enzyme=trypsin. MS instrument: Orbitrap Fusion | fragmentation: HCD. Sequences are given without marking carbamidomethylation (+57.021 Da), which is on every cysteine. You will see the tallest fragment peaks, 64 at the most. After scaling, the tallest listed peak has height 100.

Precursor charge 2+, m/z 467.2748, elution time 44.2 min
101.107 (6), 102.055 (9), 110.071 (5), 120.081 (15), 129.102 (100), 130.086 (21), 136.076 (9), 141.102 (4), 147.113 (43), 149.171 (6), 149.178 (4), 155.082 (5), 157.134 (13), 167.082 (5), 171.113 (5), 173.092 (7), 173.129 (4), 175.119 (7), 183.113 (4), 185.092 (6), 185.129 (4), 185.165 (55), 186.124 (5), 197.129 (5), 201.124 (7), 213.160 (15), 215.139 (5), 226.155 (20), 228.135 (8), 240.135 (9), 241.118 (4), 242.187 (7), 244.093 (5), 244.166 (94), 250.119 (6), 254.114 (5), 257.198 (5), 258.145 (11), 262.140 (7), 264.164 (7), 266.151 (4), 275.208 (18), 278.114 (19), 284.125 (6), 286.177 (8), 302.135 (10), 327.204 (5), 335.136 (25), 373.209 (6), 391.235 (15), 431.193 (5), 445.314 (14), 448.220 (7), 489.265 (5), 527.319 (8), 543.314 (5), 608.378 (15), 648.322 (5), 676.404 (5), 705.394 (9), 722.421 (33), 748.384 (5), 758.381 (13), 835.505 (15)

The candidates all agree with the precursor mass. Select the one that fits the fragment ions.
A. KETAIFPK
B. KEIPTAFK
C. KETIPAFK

Which one? A, KETAIFPK.

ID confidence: near certain, 98%
Interpreted peaks: 129.10 -> y1-H2O; 244.17 -> y2; 147.11 -> y1; 130.09 -> y1-NH3; 226.16 -> y2-H2O; 120.08 -> imm(F); 391.24 -> y3; 258.15 -> b2; 302.14 -> ETA internal; 240.14 -> b2-H2O; 102.06 -> imm(E); 286.18 -> TAI internal; 101.11 -> a1; 284.13 -> ETA-H2O internal; 543.31 -> b5; 676.40 -> y6; 241.12 -> b2-NH3
Looks chimeric with: VLNYGLKK (2+, m/z 467.79): 213.16 -> b2; 275.21 -> y2; 327.20 -> b3; 445.31 -> y4; 608.38 -> y5; 722.42 -> y6; 835.51 -> y7